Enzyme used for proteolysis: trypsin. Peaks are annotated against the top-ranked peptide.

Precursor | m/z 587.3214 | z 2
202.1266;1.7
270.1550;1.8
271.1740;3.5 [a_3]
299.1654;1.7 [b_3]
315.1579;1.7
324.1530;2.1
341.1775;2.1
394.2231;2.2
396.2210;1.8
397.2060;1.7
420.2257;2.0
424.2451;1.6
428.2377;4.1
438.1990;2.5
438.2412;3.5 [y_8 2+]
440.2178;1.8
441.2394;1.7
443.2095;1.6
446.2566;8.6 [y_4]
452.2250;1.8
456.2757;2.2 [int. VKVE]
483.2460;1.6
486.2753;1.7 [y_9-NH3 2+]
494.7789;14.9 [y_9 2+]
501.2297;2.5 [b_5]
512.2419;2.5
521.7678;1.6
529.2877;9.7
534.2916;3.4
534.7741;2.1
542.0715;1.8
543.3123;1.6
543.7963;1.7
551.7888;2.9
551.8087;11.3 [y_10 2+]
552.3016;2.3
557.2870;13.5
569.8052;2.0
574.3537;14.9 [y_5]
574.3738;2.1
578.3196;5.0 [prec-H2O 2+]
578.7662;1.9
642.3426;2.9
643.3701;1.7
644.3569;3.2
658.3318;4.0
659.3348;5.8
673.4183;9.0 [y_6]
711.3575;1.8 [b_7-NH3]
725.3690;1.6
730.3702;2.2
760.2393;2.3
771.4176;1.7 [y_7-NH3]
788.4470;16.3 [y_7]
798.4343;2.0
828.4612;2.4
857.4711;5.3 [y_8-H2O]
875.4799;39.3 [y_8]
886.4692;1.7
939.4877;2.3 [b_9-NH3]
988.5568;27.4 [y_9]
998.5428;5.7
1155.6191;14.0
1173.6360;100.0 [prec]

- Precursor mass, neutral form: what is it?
  Applying (m/z − 1.00728) × 2 yields 1172.628 Da.

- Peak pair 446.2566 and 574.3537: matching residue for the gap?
  Subtraction gives 128.0971, which matches the residue mass of lysine (K) (128.0950).

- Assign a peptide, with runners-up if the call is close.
    ANLSDVKVEAK (firm, 99%)

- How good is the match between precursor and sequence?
  The theoretical m/z is 587.3273, which gives an error of -10.1 ppm.